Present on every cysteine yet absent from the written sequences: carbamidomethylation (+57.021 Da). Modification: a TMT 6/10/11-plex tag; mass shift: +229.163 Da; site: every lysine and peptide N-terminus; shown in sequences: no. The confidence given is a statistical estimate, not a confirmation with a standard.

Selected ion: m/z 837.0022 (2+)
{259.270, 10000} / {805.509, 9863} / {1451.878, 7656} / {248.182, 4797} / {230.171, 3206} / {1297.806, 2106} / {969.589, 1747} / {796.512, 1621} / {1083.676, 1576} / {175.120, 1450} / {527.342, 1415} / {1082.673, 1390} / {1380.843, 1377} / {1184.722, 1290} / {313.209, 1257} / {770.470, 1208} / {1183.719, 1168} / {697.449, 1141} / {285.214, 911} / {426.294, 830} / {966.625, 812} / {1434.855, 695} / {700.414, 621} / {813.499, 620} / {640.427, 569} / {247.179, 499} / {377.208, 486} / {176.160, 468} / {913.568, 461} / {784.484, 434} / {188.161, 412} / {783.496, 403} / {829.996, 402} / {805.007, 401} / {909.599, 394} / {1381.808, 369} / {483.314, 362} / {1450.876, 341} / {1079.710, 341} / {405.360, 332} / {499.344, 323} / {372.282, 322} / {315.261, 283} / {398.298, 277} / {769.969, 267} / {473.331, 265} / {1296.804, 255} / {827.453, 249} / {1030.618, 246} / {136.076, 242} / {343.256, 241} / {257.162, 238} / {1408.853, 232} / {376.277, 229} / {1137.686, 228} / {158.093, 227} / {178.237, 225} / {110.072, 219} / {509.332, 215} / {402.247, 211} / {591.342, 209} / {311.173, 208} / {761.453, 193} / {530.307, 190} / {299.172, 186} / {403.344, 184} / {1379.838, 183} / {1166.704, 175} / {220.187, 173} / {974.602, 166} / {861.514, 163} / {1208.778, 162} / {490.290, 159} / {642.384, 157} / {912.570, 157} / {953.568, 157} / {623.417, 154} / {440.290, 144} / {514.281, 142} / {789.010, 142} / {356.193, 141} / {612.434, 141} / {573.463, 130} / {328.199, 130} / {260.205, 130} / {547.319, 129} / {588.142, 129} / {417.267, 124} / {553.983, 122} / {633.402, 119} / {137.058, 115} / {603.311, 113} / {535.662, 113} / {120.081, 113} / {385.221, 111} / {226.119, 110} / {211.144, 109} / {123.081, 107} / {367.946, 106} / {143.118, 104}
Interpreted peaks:
* 175.12 = y1 +R
* 402.25 = y4 +GAV
* 530.31 = y5 +Q
* 700.41 = y7 +GL
* 813.50 = y8 +L
* 912.57 = y9 +V
* 969.59 = y10 +G
* 1082.67 = y11 +I
* 1183.72 = y12 +T
* 1296.80 = y13 +L
* 377.21 = b1 +M[Oxidation]
* 490.29 = b2 +L
* 591.34 = b3 +T
* 761.45 = b5 +IG
* 1030.62 = b8 +VLG
* 158.09 = y1-NH3
* 257.16 = y2-NH3
* 328.20 = y3-NH3
* 385.22 = y4-NH3
* 1166.70 = y12-NH3
* 426.29 = b2-CH4SO
* 527.34 = b3-CH4SO
* 640.43 = b4-CH4SO
* 697.45 = b5-CH4SO
* 796.51 = b6-CH4SO
* 909.60 = b7-CH4SO
* 966.63 = b8-CH4SO
* 1079.71 = b9-CH4SO
* 1381.81 = b12-H2O
* 805.01 = precursor-CH4SO++
* 230.17 = cleaved tag
* 1083.68 = y11 M+1
* 1184.72 = y12 M+1
Proposed peptide: M[Oxidation]LTIGVLGLQGAVR
Match confidence: fairly confident, 90%
Close rivals: none close
Precursor error: -0.6 ppm; Matched intensity: 31%; Backbone bonds with an ion: 11 of 13; Protein: Pyridoxal 5'-phosphate synthase subunit PdxT (pdxT, P37528); Organism: Bacillus subtilis; Observed mass: 1671.990 Da; Residues the ladder does not order: G11-V13

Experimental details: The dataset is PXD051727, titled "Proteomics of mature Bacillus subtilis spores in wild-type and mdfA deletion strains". Organism: Bacillus subtilis PY79. Conditions of this sample: strain: PY79; material: mature spores; extract: high pH reversed-phase peptide fraction; fraction: 8. The digest was prepared with trypsin. MS used: Orbitrap Fusion.